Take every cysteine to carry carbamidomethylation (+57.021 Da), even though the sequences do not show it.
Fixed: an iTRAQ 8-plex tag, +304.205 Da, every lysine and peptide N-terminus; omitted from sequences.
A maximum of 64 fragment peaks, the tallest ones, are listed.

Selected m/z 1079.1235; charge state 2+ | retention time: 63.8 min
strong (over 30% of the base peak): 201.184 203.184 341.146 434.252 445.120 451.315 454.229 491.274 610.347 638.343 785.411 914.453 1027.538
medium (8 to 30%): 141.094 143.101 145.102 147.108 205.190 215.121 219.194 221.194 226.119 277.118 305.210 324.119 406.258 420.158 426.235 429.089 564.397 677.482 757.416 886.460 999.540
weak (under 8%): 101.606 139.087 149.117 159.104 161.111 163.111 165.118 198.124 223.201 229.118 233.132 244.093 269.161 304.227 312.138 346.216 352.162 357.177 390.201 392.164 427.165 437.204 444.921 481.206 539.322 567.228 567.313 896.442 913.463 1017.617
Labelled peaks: 451.315 is y1 +K, 564.397 is y2 +I, 677.482 is y3 +L, 1017.617 is y6 +PQD, 434.252 is b1 +E, 491.274 is b2 +G, 638.343 is b3 +F, 785.411 is b4 +F, 914.453 is b5 +E, 1027.538 is b6 +L, 896.442 is b5-H2O, 406.258 is a1, 610.347 is a3, 757.416 is a4, 886.460 is a5, 999.540 is a6, 341.146 is int. PQD, 352.162 is int. GFF, 357.177 is int. QDL, 390.201 is int. FEL, 454.229 is int. IPQD, 481.206 is int. GFFE, 567.313 is int. PQDLI, 305.210 is cleaved tag
Peptide call: EGFFELIPQDLIK
Chance of being right: 99%
Runners-up: -
Mods: only the fixed ones
Molecular formula: C88[13C]14H161N21[15N]2O27
Mass error: -0.8 ppm
Intensity explained: 55%
Bonds covered: 10 of 12
Residues the ladder does not order: P8-D10

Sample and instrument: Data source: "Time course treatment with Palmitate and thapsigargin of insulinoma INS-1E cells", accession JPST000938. The sample is from Rattus rattus. Sample conditions: material: INS-1E insulinoma cells; strain: INS-1E. Enzymatic digestion was performed using trypsin. The instrument was LTQ Orbitrap Velos, and the fragmentation method was HCD.